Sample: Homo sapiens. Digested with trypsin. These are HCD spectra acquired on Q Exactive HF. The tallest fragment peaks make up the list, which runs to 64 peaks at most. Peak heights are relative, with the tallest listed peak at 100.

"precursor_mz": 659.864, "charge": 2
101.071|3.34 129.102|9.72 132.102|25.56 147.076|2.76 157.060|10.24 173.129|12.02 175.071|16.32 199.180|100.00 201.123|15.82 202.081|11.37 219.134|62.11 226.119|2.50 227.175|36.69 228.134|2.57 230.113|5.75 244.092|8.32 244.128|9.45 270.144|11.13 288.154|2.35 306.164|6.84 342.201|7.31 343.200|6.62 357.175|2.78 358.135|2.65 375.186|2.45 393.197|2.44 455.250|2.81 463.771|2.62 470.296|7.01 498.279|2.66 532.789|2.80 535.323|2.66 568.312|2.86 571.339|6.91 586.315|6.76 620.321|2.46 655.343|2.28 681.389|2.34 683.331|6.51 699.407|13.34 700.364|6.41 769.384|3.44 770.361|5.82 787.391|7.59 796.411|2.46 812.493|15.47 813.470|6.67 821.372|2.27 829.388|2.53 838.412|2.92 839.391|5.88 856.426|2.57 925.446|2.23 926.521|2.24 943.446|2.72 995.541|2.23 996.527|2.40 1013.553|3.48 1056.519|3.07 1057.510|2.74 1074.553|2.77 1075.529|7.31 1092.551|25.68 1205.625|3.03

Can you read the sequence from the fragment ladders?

Since the precursor at m/z 659.864 has charge 2+, its neutral mass is 1317.713 Da.

Reading the y ions from the C-terminus, with water plus a proton (19.018) as the start:
y1 132.102: +113.084 = L/I
y2 219.134: +87.032 = S
y3 306.164: +87.030 = S
y4 393.197: +87.033 = S
y6 620.321: +227.124 = a gap that could be A + R, or L/I + N, or Q + V
y? 1092.551: +472.230 = an unresolved gap
y? 1205.625: +113.074 = L/I
What is left from the last y ion to MH+: 113.10 = L/I

The b ions, taken from the N-terminus, build up from a proton (1.007):
b2 227.175: +226.168 = a gap consistent with L/I + L/I
b3 342.201: +115.026 = D
b4 470.296: +128.095 = K
b5 571.339: +101.043 = T
b6 699.407: +128.068 = Q
b7 812.493: +113.086 = L/I
b8 926.521: +114.028 = N
b9 1013.553: +87.032 = S
From the end of the b ladder to the whole peptide (MH+, less water): 287.16 = a gap that could be M + R

With a calculated mass of 1317.714 Da, IIDKTQLNSSSL is the matched peptide. Telling L from I takes more than these masses.

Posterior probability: 99%
Explained peaks: a2 = 199.18 | y2 = 219.13 | b2 = 227.18 | y10 = 1092.55 | y1 = 132.10 | int SS = 175.07 | y2-H2O = 201.12 | b7 = 812.49 | b6 = 699.41 | int NS = 202.08 | int SS-H2O = 157.06 | int DK = 244.13 | b3 = 342.20 | y10-NH3 = 1075.53 | b4 = 470.30 | b5 = 571.34 | y3 = 306.16 | int TQ = 230.11 | b9 = 1013.55 | immonium Q = 101.07 | y11 = 1205.63 | b8-NH3^2+ = 455.25 | y10-H2O = 1074.55 | int SS-CO = 147.08 | b9-H2O^2+ = 498.28 | b8^2+ = 463.77 | int LN = 228.13 | y6 = 620.32 | y4-H2O = 375.19 | y4 = 393.20 | b9-NH3 = 996.53 | y3-H2O = 288.15 | b6-H2O = 681.39 | b8 = 926.52 | b9-H2O = 995.54